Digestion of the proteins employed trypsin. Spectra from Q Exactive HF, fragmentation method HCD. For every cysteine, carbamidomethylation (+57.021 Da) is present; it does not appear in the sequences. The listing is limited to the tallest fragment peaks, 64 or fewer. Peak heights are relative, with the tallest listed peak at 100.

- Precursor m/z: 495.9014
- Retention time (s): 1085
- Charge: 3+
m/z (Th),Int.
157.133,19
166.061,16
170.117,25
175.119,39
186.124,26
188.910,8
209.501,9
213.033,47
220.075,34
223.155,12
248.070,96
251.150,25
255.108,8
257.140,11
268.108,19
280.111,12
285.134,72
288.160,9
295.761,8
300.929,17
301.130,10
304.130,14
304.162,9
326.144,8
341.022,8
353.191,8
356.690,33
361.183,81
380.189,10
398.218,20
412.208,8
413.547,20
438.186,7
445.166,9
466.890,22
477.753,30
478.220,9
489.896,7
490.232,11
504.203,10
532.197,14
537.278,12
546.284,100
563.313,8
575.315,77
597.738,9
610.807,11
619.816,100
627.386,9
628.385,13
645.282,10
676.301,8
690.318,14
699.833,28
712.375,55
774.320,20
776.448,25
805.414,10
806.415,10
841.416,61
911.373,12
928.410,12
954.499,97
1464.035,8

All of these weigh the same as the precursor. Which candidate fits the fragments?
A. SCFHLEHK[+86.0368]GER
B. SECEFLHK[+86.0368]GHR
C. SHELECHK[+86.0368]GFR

A (SCFHLEHK[+86.0368]GER).

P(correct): 90%
Marked peaks:
m/z 619.816: y9^2
m/z 546.284: y8^2
m/z 954.499: y7
m/z 248.070: b2
m/z 361.183: y3
m/z 575.315: y4
m/z 285.134: int FH
m/z 841.416: y6
m/z 712.375: y5
m/z 175.119: y1
m/z 220.075: a2
m/z 356.690: y5^2
m/z 477.753: y7^2
m/z 699.833: y10^2
m/z 251.150: int HL
m/z 466.890: y10^3
m/z 413.547: y9^3
m/z 774.320: b6
m/z 398.218: int FHL
m/z 532.197: b4
m/z 223.155: int HL-CO
m/z 537.278: y8-H2O^2
m/z 257.140: int FH-CO
m/z 490.232: p-H2O^3 M+1
m/z 610.807: y9-H2O^2
m/z 645.282: b5
m/z 504.203: a4
m/z 304.162: y2
m/z 445.166: int CFH
m/z 288.160: y4^2
m/z 412.208: y6-H2O^2
m/z 489.896: p-H2O^3